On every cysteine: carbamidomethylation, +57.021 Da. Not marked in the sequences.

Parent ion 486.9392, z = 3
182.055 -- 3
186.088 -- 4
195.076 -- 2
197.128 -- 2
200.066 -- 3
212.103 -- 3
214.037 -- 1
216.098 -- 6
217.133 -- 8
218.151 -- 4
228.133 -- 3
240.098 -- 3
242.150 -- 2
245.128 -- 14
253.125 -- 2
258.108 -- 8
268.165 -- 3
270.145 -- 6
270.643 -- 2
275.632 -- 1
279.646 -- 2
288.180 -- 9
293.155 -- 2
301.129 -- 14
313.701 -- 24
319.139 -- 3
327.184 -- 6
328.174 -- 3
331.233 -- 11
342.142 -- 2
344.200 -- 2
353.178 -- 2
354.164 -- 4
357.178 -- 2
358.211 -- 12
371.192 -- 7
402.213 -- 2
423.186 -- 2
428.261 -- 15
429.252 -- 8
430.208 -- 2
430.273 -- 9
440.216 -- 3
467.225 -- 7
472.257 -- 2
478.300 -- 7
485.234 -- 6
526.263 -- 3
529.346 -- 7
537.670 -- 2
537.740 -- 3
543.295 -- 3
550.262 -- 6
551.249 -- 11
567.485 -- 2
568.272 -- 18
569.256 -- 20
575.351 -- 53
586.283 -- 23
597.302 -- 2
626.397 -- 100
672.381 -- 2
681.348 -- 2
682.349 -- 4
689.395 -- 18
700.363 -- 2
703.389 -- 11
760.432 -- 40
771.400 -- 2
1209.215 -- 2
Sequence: QELNTLANPFLAK (99%)
Modifications: none | Elemental formula: C66H107N17O20 | Monoisotopic mass: 1457.7878 Da | Bond coverage: 10 of 12 | Species: Homo sapiens | Measured neutral mass: 1457.796 Da | Order not fixed by the main ion series: Q1-E2, A12-K13
Labelled peaks: 575.351 y5, 760.432 y7, 586.283 b5, 569.256 b5-NH3, 568.272 b5-H2O, 689.395 y6, 245.128 internal PF, 358.211 internal PFL, 331.233 y3, 288.180 y5^2, 258.108 b2, 217.133 internal PF-CO, 429.252 internal PFLA, 371.192 b3, 467.225 b4-H2O, 478.300 y4, 216.098 internal NT, 485.234 b4, 354.164 b3-NH3, 218.151 y2, 186.088 internal AN, 228.133 internal LN, 212.103 internal NP, 240.098 b2-H2O, 430.208 internal ANPF, 472.257 internal NPFL, 681.348 b6-H2O, 353.178 b3-H2O, 357.178 internal ELN

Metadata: The sample analysed here came from Homo sapiens. The digestion used trypsin. The data were collected using HCD fragmentation.